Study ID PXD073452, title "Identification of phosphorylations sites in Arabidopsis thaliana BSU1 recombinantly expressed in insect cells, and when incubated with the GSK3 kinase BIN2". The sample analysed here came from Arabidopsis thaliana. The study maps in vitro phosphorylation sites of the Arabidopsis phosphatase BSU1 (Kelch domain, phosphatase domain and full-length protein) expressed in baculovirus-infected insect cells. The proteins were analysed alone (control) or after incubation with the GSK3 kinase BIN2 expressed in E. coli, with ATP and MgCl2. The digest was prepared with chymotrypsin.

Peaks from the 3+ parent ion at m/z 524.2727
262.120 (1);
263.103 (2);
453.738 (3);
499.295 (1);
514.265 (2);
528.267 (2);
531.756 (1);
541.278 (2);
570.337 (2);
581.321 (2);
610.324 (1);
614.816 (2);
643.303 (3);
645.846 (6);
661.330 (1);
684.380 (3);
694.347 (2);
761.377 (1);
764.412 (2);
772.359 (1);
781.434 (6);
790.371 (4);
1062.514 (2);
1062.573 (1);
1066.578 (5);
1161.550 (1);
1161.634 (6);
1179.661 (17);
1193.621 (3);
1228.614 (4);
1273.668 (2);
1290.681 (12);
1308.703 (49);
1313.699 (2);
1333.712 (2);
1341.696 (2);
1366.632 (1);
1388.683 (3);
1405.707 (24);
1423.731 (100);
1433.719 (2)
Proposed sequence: FDELREPNARLPN, 99%
Modifications: none; Elemental formula: C68H107N21O22; Error: +4.0 ppm; Intensity explained: 85%; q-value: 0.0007; Neutral mass: 1569.796 Da; Peptide ends: one end was not made by the enzyme
Fragment ions:
mz,ion
499.295,y4
570.337,y5
684.380,y6
781.434,y7
1066.578,y9
1179.661,y10
1308.703,y11
1423.731,y12
263.103,b2
661.330,b5
790.371,b6
1228.614,b10
1341.696,b11
764.412,y7-NH3
1290.681,y11-H2O
645.846,y11-H2O²⁺
1405.707,y12-H2O
772.359,b6-H2O
1313.699,a11
514.265,internal DELR